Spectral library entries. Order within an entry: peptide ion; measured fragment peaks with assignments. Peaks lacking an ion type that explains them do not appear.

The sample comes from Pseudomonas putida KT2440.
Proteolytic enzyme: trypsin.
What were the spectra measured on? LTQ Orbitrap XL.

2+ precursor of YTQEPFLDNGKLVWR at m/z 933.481
-----
> 136.075   10 "imm Y"
> 175.120   2 "y1"
> 230.112   5 "internal-TQ"
> 237.124   5 "a2"
> 258.108   20 "internal-QE"
> 361.199   9 "y2"
> 375.166   18 "b3-H2O"
> 393.174   6 "b3"
> 522.220   14 "b4"
> 573.350   5 "y4"
> 672.873   45 "y11++"
> 792.913   5 "y13-NH3++"
> 851.940   3 "y14++"
> 872.516   14 "y7"
> 987.527   16 "y8"
> 1100.624   3 "y9"
> 1344.739   100 "y11"
> 1473.762   6 "y12"
-----
Chance of being right: 0.99

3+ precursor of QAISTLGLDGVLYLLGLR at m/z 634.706
-----
> 136.075   42 "imm Y"
> 143.117   4 "internal-LG-CO"
> 171.112   4 "internal-LG"
> 175.118   24 "y1"
> 200.103   4 "b2"
> 249.159   14 "internal-LY-CO"
> 277.154   13 "internal-LY"
> 286.139   9 "internal-GLD"
> 345.223   72 "y3"
> 458.307   46 "y4"
> 571.391   56 "y5"
> 671.367   4 "b7"
> 734.454   100 "y6"
> 847.540   98 "y7"
> 956.510   13 "b10"
> 1003.627   9 "y9"
> 1118.647   9 "y10"
-----
Chance of being right: 0.99